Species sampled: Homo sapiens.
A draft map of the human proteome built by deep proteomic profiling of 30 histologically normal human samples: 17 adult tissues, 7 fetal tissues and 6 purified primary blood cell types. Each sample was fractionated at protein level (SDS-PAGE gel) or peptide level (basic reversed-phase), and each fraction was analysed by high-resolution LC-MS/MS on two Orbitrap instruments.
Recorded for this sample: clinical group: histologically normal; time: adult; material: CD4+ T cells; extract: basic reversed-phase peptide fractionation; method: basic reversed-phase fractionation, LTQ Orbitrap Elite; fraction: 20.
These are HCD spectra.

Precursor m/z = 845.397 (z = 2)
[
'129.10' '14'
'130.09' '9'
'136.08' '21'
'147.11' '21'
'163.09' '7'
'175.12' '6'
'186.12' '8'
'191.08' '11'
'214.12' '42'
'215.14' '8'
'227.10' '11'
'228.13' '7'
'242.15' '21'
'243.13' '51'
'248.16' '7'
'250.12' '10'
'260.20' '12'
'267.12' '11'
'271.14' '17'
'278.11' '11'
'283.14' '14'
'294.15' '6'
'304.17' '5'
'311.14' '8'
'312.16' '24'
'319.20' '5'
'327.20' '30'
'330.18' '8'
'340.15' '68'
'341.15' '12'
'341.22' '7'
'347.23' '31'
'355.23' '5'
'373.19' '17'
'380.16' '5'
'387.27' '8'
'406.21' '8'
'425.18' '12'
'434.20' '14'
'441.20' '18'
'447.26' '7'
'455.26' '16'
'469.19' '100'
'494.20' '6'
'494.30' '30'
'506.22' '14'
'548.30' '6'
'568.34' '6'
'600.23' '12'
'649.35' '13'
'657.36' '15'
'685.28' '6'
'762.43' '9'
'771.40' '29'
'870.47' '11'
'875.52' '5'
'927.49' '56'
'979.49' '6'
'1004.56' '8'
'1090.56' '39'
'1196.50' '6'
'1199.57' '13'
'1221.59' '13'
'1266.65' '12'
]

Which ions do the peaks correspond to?
147.11: y1 +K, 260.20: y2 +I, 347.23: y3 +S, 494.30: y4 +F, 657.36: y5 +Y, 771.40: y6 +N, 870.47: y7 +V, 927.49: y8 +G, 1090.56: y9 +Y, 1221.59: y10 +M, 340.15: b3 +(-17.03)-QDL, 469.19: b4 +E, 600.23: b5 +M, 1196.50: b10, 129.10: y1-H2O, 130.09: y1-NH3, 312.16: a3, 441.20: a4, 186.12: internal-VN-CO, 214.12: internal-VN, 215.14: internal-LE-CO, 243.13: internal-LE, 250.12: internal-NY-CO, 271.14: internal-GVN, 278.11: internal-NY, 311.14: internal-YF, 425.18: internal-NYF, 434.20: internal-YGVN, 136.08: immonium Y

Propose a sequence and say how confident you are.
(-17.03)-QDLEMYGVNYFSIK
Posterior probability: 99%
Competing matches: none

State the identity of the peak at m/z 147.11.
m/z 147.11 is assigned as y1, that is, the last residue (K), charge 1+.

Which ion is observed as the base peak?
For m/z 469.19, the assignment is b4: the first 4 residues (QDLE), charge 1+.

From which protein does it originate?
Moesin (MSN, P26038), residues 196 to 209.

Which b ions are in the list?
b3, b4, b5 and b10.